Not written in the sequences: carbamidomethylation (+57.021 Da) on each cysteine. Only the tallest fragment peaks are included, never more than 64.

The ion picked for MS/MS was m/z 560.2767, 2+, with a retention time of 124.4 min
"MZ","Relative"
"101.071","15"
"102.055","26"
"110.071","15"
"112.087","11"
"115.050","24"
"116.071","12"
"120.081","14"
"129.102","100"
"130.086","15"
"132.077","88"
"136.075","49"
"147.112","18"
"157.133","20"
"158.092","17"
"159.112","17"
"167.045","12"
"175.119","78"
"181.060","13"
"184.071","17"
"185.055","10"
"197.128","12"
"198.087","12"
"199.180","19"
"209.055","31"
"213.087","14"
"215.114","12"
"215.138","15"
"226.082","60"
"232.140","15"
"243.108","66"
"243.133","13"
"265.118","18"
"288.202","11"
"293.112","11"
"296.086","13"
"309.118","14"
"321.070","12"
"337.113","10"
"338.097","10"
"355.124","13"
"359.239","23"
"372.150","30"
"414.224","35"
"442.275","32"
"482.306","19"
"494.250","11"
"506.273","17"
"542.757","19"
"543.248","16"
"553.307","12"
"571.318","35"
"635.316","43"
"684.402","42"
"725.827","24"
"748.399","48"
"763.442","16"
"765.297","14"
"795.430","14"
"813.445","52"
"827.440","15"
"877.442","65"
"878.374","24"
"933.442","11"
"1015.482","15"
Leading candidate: NQELEM(ox)ALR (0.99)
Modifications: oxidation on M6
Molecular formula: C45H78N14O17S
Error: -0.1 ppm
Source protein: BMA-MYO-3 (Bma-myo-3, A0A1P6BIP7)
Residues: 968-976
Neutral mass: 1118.539 Da
Marked peaks: imm(Q) 101.071; imm(E) 102.055; imm(R-NH3) 112.087; y(1)-NH3 158.092; y(1) 175.119; a(2) 215.114; b(2)-NH3 226.082; b(2) 243.108; y(2) 288.202; b(3)-NH3 355.124; y(3) 359.239; b(3) 372.150; y(4)-CH4SO 442.275; y(8)-H2O(2+) 494.250; y(4) 506.273; y(5)-CH4SO 571.318; y(5) 635.316; y(6)-CH4SO 684.402; y(6) 748.399; y(7)-CH4SO 813.445; y(7) 877.442

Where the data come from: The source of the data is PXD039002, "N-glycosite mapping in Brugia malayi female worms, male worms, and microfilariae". The material is from Brugia malayi. Sample details: material: whole worms; time: adult male; treatment: PNGase F deglycosylation in 18O water; extract: total tryptic peptides (no enrichment). The protease here was trypsin. Mass spectrometer used: Q Exactive.